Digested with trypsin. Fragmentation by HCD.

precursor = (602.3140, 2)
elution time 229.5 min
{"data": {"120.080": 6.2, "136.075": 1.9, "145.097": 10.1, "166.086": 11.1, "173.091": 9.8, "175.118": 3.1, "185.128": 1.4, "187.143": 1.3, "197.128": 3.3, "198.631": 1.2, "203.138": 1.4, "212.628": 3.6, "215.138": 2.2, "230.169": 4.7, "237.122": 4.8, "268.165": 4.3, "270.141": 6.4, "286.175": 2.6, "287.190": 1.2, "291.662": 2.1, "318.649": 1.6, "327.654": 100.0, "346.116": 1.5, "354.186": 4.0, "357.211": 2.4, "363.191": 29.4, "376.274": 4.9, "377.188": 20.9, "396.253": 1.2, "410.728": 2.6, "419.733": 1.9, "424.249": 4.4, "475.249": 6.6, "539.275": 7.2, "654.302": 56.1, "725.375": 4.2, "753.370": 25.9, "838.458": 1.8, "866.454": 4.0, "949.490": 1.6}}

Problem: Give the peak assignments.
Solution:
y1 166.086
y2 237.122
b1 287.190
b2 424.249
b3 539.275
b4 654.302
b4²⁺ 327.654
b5 753.370
b5²⁺ 377.188
b6 866.454
b4-H2O²⁺ 318.649
b7-H2O 949.490
b7-H2O²⁺ 475.249
a2 396.253
a5 725.375
a6 838.458
int. TA-CO 145.097
int. TA 173.091
int. IT-CO 187.143
int. IT-H2O 197.128
int. IT 215.138
int. ITA-H2O 268.165
int. ITA 286.175
immonium F 120.080
tag ion 230.169

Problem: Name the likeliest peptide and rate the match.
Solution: {"[+229.1629]-GHDDVITAF": 0.99}